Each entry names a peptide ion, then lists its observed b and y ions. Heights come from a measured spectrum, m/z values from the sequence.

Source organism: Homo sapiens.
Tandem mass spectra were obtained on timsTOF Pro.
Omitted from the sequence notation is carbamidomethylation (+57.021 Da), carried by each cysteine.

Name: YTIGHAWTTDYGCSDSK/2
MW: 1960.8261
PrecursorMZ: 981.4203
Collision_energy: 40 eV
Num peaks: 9
265.118 81 b2+
435.224 100 b4+
572.283 42 b5+
643.320 29 b6+
816.319 30 y7+
829.399 67 b7+
1032.394 68 y9+
1146.521 39 b10+
1584.638 21 y14+

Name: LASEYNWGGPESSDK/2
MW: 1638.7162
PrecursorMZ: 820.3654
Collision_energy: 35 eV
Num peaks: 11
349.172 80 y3+
401.203 80 b4+
564.266 61 b5+
662.299 72 y6+
678.309 51 b6+
719.321 26 y7+
776.342 78 y8+
864.389 100 b7+
962.421 66 y9+
1076.464 54 y10+
1368.570 18 y12+

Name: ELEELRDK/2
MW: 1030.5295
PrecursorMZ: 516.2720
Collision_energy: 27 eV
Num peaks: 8
262.140 41 y2+
418.241 61 y3+
531.325 92 y4+
660.367 75 y5+
770.404 53 b6+
789.410 100 y6+
885.431 29 b7+
902.494 56 y7+

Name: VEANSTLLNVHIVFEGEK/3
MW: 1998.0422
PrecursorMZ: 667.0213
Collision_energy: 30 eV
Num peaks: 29
229.118 54 b2+
300.155 40 b3+
333.177 25 y3+
414.198 56 b4+
462.219 41 y4+
479.753 90 y8++
501.230 48 b5+
529.287 41 y9++
586.309 41 y10++
602.278 15 b6+
609.288 23 y5+
642.851 42 y11++
646.354 40 b12++
699.393 77 y12++
708.356 59 y6+
749.917 60 y13++
793.433 45 y14++
821.440 49 y7+
850.454 82 y15++
885.973 87 y16++
926.976 47 b17++
942.489 53 b9+
950.494 100 y17++
958.499 12 y8+
1041.557 19 b10+
1057.568 20 y9+
1171.611 27 y10+
1284.695 4 y11+
1498.826 29 y13+

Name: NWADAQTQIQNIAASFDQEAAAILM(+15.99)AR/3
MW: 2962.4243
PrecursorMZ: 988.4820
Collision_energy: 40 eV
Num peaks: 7
301.130 52 b2+
506.276 65 y4+
690.397 28 y6+
761.434 76 y7+
832.471 100 y8+
915.396 78 b8+
961.514 59 y9+

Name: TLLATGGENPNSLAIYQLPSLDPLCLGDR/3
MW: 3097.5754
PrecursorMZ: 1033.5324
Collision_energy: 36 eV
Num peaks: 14
347.167 52 y3+
460.251 100 y4+
620.282 81 y5+
621.811 62 y11++
743.393 8 b8+
823.914 54 y14++
830.419 52 y7+
857.436 72 b9+
945.446 14 y8+
1121.580 68 y20++
1242.615 35 y11+
1300.145 75 y24++
1339.685 42 b14+
1483.757 70 y13+

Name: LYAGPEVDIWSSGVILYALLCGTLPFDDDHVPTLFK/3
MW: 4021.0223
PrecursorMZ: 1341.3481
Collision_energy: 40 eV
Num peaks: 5
405.213 100 b4+
605.366 24 y5+
730.377 53 b7+
958.488 78 b9+
1144.567 48 b10+

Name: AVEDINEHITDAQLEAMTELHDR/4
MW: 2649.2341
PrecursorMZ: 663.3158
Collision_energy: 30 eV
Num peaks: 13
415.182 57 b4+
427.205 34 y3+
540.289 81 y4+
551.253 97 y9++
669.331 41 y5+
770.379 66 y6+
771.352 100 b7+
775.378 75 b14++
815.380 27 y14++
839.900 92 b15++
901.420 92 y7+
972.457 26 y8+
1101.499 23 y9+

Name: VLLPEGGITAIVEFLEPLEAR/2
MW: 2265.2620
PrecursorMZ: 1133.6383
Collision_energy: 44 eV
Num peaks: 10
585.336 94 y5+
666.382 100 b7+
714.378 92 y6+
779.466 67 b8+
827.462 31 y7+
974.531 91 y8+
1064.635 58 b11+
1103.573 61 y9+
1163.703 61 b12+
1315.726 76 y11+

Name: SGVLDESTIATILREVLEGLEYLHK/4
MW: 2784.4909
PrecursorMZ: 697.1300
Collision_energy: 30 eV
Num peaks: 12
284.172 79 y2+
357.213 49 b4+
430.237 58 y7++
560.319 38 y4+
601.283 59 b6+
688.315 50 b7+
689.362 47 y5+
789.362 73 b8+
859.467 73 y7+
899.501 52 b17++
942.533 79 y16++
999.075 100 y17++